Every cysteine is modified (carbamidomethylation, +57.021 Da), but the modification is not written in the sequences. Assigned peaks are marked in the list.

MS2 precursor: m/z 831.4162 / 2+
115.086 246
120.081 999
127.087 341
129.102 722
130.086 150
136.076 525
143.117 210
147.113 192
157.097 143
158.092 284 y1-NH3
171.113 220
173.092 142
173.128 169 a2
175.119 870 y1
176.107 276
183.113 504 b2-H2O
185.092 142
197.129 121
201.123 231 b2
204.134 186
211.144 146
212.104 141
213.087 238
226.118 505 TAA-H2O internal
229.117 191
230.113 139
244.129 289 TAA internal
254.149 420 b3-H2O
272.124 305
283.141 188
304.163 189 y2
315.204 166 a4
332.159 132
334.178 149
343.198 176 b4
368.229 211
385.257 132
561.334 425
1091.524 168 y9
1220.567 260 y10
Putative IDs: {"VTAAVESEELTVEER": "90%"}
Molecular formula: C69H116N18O29 | Calculated monoisotopic mass: 1660.8156 Da | Error: +1.4 ppm | Neutral mass: 1660.818 Da | Residues the ladder does not order: V1-T2, S7-E13

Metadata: The digesting enzyme was trypsin. The method of fragmentation was HCD.